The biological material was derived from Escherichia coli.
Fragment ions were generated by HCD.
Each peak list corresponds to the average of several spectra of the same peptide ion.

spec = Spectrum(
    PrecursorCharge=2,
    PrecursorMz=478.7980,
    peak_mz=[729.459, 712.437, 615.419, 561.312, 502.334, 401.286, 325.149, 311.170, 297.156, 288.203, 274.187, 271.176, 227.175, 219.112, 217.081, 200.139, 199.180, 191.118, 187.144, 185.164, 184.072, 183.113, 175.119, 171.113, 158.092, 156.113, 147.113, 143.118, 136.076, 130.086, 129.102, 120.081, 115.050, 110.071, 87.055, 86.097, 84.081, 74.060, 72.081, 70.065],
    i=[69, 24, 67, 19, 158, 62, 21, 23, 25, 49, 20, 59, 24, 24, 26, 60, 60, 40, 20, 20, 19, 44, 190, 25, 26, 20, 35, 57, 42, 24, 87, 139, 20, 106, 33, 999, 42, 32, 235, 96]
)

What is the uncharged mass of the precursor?
Neutral mass: 955.581 Da; formula: (m/z − 1.00728) × 2.

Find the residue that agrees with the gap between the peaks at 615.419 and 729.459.
Subtraction gives 114.040, which matches the residue mass of asparagine (N) (114.043).

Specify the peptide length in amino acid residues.
The peptide is 9 residues long.

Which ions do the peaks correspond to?
immonium T at 74.060; immonium L/I at 86.097; a2+ at 87.055; b2+ at 115.050; int(GL-CO) at 143.118; y1-NH3+ at 158.092; int(GL) at 171.113; y1+ at 175.119; int(II-CO) at 199.180; a3+ at 200.139; int(II) at 227.175; y2-NH3+ at 271.176; y2+ at 288.203; b4-NH3+ at 325.149; y3+ at 401.286; y4+ at 502.334; y5+ at 615.419; y6-NH3+ at 712.437; y6+ at 729.459

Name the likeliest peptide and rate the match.
GGLNLTIIR
Est. probability: 99%
Other contenders: none close

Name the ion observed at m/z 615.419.
Ion: y5+. m/z: 615.419. Corresponds to the last 5 residues (LTIIR), charge 1+.

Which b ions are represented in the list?
b2.

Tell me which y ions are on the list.
y1, y2, y3, y4, y5 and y6.